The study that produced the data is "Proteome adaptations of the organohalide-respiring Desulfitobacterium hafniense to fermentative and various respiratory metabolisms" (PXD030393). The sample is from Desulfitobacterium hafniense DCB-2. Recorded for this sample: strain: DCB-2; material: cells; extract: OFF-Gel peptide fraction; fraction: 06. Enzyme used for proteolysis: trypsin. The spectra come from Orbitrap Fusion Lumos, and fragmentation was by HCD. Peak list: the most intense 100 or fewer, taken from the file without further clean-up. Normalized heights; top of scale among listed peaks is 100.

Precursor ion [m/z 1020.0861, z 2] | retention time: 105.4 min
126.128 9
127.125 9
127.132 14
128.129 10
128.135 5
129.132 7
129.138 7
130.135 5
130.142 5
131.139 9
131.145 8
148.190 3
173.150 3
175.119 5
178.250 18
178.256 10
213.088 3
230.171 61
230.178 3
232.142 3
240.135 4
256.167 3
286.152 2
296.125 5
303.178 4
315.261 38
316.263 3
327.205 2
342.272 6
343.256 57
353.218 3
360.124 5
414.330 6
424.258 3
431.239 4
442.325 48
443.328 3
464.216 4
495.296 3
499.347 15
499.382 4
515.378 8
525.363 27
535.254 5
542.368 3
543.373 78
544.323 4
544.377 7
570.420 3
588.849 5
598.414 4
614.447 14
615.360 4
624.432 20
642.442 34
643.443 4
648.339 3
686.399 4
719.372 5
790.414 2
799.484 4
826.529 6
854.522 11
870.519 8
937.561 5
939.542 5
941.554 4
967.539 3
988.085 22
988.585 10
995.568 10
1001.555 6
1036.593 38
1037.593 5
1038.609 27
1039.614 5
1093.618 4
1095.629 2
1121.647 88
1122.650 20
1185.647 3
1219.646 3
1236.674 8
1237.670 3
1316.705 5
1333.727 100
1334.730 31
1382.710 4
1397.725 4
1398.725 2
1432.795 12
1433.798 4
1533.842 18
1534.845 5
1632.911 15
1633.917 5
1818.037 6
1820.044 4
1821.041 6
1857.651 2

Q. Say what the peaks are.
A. 126.128: tag reporter, 127.125: tag reporter, 127.132: tag reporter, 128.129: tag reporter, 128.135: tag reporter, 129.132: tag reporter, 129.138: tag reporter, 130.135: tag reporter, 130.142: tag reporter, 131.139: tag reporter, 131.145: tag reporter, 175.119: y1, 213.088: internal-PD, 230.171: whole tag, 232.142: y2, 240.135: internal-PAA, 256.167: internal-AAL, 286.152: y3-NH3, 303.178: y3, 315.261: a1, 316.263: a1 isotope, 327.205: internal-AALA, 343.256: b1, 353.218: internal-PAAL, 360.124: internal-PDM[+15.9949], 414.330: a2, 424.258: internal-PAALA, 431.239: y4, 442.325: b2, 443.328: b2 isotope, 495.296: internal-PAALAA, 515.378: a3, 525.363: b3-H2O, 543.373: b3, 544.323: y5, 544.377: b3 isotope, 614.447: a4, 615.360: y6, 624.432: b4-H2O, 642.442: b4, 643.443: b4 isotope, 686.399: y7, 790.414: y16-H2O 2+, 799.484: y8, 826.529: a6, 854.522: b6, 870.519: y9, 937.561: b7-CH4SO, 941.554: y10, 988.085: prec-CH4SO 2+, 988.585: prec-CH4SO 2+ isotope, 1001.555: b7, 1038.609: y11, 1039.614: y11 isotope, 1121.647: y12-CH4SO, 1122.650: y12-CH4SO isotope, 1185.647: y12, 1236.674: y13-CH4SO, 1237.670: y13-CH4SO isotope, 1333.727: y14-CH4SO, 1334.730: y14-CH4SO isotope, 1397.725: y14, 1398.725: y14 isotope, 1432.795: y15-CH4SO, 1433.798: y15-CH4SO isotope, 1533.842: y16-CH4SO, 1534.845: y16-CH4SO isotope, 1632.911: y17-CH4SO, 1633.917: y17-CH4SO isotope

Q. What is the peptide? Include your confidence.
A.
1. [+229.1629]-IVTVPDM[+15.9949]PAALAALQAGR (prob. 99%)

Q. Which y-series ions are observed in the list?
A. y1, y2, y3, y4, y5, y6, y7, y8, y9, y10, y11, y12 and y14.